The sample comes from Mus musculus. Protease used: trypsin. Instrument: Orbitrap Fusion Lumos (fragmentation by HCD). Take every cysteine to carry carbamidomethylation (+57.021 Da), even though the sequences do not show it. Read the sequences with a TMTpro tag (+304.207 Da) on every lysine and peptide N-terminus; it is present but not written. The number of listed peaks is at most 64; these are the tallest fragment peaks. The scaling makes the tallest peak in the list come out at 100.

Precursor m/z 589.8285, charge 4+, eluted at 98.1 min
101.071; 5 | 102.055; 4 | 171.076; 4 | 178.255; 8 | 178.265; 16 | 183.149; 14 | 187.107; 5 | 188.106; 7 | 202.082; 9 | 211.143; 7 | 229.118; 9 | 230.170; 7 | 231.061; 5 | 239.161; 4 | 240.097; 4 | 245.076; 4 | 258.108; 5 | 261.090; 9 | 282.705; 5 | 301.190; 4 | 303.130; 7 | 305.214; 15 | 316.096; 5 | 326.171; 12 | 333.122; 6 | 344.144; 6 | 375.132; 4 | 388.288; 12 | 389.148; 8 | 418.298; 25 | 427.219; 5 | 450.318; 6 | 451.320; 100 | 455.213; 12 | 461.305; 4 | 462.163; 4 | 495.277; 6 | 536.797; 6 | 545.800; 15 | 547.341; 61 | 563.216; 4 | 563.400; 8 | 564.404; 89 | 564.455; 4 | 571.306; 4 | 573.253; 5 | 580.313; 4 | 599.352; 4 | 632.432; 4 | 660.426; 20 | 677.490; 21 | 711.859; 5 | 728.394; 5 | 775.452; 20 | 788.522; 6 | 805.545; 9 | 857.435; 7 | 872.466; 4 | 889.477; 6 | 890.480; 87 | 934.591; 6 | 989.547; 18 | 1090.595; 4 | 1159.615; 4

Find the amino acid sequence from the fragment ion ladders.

At charge 4+, a precursor m/z of 589.8285 gives a neutral mass of 2355.285 Da.

y ions: C-terminus first, starting mass water plus a proton (19.018):
y1 451.320: +432.302 = K(+304.21)
y2 564.404: +113.084 = L/I
y3 677.490: +113.086 = L/I
y4 805.545: +128.055 = Q
y5 934.591: +129.046 = E
MH+ - last y ion: 1421.70 = an unresolved gap

The b-ion series, read from the N-terminus, with a start of 1.007 (one proton):
b1 418.298: +417.291 = L/I with the terminal +304.21
b2 547.341: +129.043 = E
b3 660.426: +113.085 = L/I
b4 775.452: +115.026 = D
b5 890.480: +115.028 = D
b6 989.547: +99.067 = V
b7 1090.595: +101.048 = T

Given the precursor mass, the b ion at 1090.595 and the y ion at 934.591 break bonds that are 332.11 apart: an unresolved gap

These singly charged ions give only part of the sequence: LELDDVT{332.11}EQLLK. Leu and Ile weigh the same, so both are written L.

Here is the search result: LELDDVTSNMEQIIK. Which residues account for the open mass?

332.11 = SNM (calculated 332.115)
The peptide's calculated mass is 2355.285 Da.

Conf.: confident, 99%
Annotation: 101.07 [imm Q], 102.06 [imm E], 202.08 [int. SN], 229.12 [int. LD], 231.06 [int. DD], 240.10 [int. EQ-H2O], 258.11 [int. EQ], 261.09 [int. ME], 282.71 [y2^2+], 303.13 [int. TSN], 305.21 [cleaved tag], 333.12 [int. SNM], 344.14 [int. LDD], 375.13 [int. NME], 389.15 [int. MEQ], 418.30 [b1], 451.32 [y1], 462.16 [int. SNME], 547.34 [b2], 564.40 [y2], 632.43 [a3], 660.43 [b3], 677.49 [y3], 775.45 [b4], 788.52 [y4-NH3], 805.55 [y4], 872.47 [b5-H2O], 890.48 [b5], 934.59 [y5], 989.55 [b6], 1090.60 [b7], 1159.62 [b8-H2O]